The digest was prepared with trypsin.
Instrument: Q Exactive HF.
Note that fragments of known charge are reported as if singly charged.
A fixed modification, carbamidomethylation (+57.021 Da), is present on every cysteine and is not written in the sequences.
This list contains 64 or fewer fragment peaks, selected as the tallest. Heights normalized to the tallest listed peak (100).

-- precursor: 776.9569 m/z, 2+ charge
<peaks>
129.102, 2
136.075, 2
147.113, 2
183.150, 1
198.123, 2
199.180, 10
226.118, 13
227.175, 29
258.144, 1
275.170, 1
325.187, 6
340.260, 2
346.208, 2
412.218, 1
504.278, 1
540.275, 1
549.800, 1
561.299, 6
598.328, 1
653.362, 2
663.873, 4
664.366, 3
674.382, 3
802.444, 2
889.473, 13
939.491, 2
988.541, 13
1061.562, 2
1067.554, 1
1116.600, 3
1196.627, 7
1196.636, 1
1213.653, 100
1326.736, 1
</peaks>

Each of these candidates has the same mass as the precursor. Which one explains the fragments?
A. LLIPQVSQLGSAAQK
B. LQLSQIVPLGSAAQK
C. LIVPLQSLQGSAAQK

A, which is LLIPQVSQLGSAAQK.

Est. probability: 99%
Peak assignments: 129.102 = y1-H2O, 147.113 = y1, 198.123 = int(PQ-CO), 199.180 = a2, 226.118 = int(PQ), 227.175 = b2, 258.144 = y2-NH3, 275.170 = y2, 325.187 = int(PQV), 340.260 = b3, 346.208 = y3, 412.218 = int(PQVS), 504.278 = y5, 540.275 = int(PQVSQ), 549.800 = y11-H2O++, 561.299 = y6, 598.328 = y12-H2O++, 653.362 = int(PQVSQL), 663.873 = y13++, 674.382 = y7, 802.444 = y8, 889.473 = y9, 988.541 = y10, 1116.600 = y11, 1196.627 = y12-NH3, 1213.653 = y12, 1326.736 = y13